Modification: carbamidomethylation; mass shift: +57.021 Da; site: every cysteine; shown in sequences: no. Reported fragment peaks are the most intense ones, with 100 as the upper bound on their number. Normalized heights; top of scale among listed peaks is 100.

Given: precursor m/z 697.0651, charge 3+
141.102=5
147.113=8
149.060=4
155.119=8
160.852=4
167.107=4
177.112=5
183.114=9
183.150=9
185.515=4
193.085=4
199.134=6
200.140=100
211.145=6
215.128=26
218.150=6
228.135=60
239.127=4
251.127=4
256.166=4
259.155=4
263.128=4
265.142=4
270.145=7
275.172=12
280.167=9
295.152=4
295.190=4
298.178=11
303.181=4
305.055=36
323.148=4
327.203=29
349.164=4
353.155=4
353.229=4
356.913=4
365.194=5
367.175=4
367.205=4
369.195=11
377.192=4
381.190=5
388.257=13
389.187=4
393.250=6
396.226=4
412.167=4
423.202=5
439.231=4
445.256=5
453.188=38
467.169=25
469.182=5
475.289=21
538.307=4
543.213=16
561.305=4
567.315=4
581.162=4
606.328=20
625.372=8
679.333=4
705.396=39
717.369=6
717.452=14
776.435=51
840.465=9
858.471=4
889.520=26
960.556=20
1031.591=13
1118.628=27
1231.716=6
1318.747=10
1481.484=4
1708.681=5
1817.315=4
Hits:
- NIVFSPLSISAALAVMSLGAK - almost certain
Share of listed intensity explained: 58% | Bond coverage: 17 of 20 | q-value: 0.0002 | Protein's organism: Mus musculus | Observed mass: 2088.173 Da | Order not fixed by the main ion series: N1-I2, F4-S5, P6-L7
Ions assigned: 147.113 y1+; 183.150 int(PL-CO); 200.140 a2+; 211.145 int(PL); 218.150 y2+; 228.135 b2+; 256.166 int(AAL); 275.172 y3+; 280.167 int(SPL-H2O); 295.152 y6-NH3++; 298.178 int(SPL); 327.203 b3+; 388.257 y4+; 389.187 int(AVMS); 475.289 y5+; 561.305 b5+; 606.328 y6+; 705.396 y7+; 776.435 y8+; 840.465 b8-H2O+; 858.471 b8+; 889.520 y9+; 960.556 y10+; 1031.591 y11+; 1118.628 y12+; 1231.716 y13+; 1318.747 y14+

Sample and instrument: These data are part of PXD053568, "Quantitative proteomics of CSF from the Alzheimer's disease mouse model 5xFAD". The biological material was derived from Mus musculus. Experimental condition: material: cerebrospinal fluid. enzyme=trypsin. Acquisition: HCD on Q Exactive HF.